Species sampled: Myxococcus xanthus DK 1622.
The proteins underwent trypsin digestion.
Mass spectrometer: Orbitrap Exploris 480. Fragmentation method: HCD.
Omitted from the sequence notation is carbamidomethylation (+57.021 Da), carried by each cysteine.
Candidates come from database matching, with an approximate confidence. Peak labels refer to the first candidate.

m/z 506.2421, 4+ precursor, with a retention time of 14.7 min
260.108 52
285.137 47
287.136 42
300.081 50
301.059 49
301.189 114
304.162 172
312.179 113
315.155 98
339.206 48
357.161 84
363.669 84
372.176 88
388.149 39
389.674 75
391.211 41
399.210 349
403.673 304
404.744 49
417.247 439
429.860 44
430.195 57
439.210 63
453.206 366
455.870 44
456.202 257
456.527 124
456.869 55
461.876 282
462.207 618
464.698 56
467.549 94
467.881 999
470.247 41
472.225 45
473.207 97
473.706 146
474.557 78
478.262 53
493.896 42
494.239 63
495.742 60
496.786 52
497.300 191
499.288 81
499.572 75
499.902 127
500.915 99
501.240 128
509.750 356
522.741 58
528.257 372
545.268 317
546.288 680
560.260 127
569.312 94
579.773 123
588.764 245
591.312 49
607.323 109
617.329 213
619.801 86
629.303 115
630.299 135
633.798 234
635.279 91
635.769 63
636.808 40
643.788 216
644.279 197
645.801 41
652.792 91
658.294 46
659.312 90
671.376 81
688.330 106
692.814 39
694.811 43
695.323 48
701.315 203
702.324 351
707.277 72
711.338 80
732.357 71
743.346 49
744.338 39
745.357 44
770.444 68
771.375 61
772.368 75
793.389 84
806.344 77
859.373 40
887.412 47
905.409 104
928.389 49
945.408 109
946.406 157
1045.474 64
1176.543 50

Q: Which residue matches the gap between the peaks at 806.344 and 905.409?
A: They sit 99.065 apart, and that matches valine (V) (residue mass 99.068).

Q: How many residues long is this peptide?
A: Residue count: 18.

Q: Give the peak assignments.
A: 304.162 is y2 +ER, 417.247 is y3 +L, 546.288 is y4 +E, 617.329 is y5 +A, 732.357 is y6 +D, 707.277 is b6, 806.344 is b7 +V, 403.673 is b7²⁺, 905.409 is b8 +V, 453.206 is b8²⁺, 509.750 is b9²⁺ +L, 545.268 is b10²⁺ +A, 1176.543 is b11 +S, 645.801 is b12²⁺ +N, 287.136 is y2-NH3, 501.240 is b9-NH3²⁺, 579.773 is b11-H2O²⁺, 636.808 is b12-H2O²⁺, 694.811 is b13-NH3²⁺, 372.176 is int ELE, 388.149 is int ASND

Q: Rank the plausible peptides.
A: GTHCNHVVLASNDAELER (confidence 0.99)
Another precursor seems to contribute: LPQMVSDNTESHR/3 at m/z 505.24, with 312.179 is y2, 339.206 is b3, 399.210 is y3, 470.247 is b4, 528.257 is y4, 569.312 is b5, 629.303 is y5, 743.346 is y6, 771.375 is b7, 945.408 is y8